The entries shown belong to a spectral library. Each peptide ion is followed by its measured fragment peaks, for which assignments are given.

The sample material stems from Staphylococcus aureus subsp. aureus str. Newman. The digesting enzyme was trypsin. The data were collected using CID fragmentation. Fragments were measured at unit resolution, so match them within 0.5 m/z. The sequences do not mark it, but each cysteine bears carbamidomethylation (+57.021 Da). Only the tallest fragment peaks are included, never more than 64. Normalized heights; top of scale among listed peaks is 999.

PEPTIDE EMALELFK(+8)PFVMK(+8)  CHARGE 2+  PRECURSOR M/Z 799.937
[286.2 100] = y2
[314.1 99]
[332.2 74] = b3
[344.2 82]
[427.3 119] = b4-H2O
[542.0 69]
[556.2 197]
[574.2 151] = b5
[578.1 105] = y9^2
[611.5 126] = y5-H2O
[628.5 107]
[629.5 615] = y5
[630.6 103] = y5 13C
[634.3 201]
[635.1 76]
[669.3 235] = b6-H2O
[670.0 405] = y11^2
[670.6 101]
[687.5 145] = b6
[735.5 125] = y12^2
[747.8 74]
[748.9 69]
[756.9 91]
[757.5 122]
[764.9 199]
[765.6 513] = y6
[766.6 77] = y6 13C
[773.5 67]
[778.8 75]
[781.6 145]
[782.5 66]
[790.9 999] = prec-H2O^2
[791.6 153]
[818.3 74]
[834.5 165] = b7
[856.9 167]
[893.8 105]
[894.7 230]
[899.4 222]
[911.7 164]
[912.6 718] = y7
[913.6 94] = y7 13C
[931.2 69]
[937.6 88]
[942.2 84]
[942.9 384]
[966.2 67]
[970.6 67] = b8
[985.6 342]
[999.4 218]
[1009.0 481]
[1009.9 158]
[1025.0 219]
[1025.7 788] = y8
[1026.7 99] = y8 13C
[1082.7 76]
[1136.8 74] = y9-H2O
[1153.8 118]
[1154.8 608] = y9
[1155.9 65] = y9 13C
[1267.9 133] = y10
[1313.8 177] = b11
[1339.0 131] = y11
[1444.8 136] = b12
Conf.: confident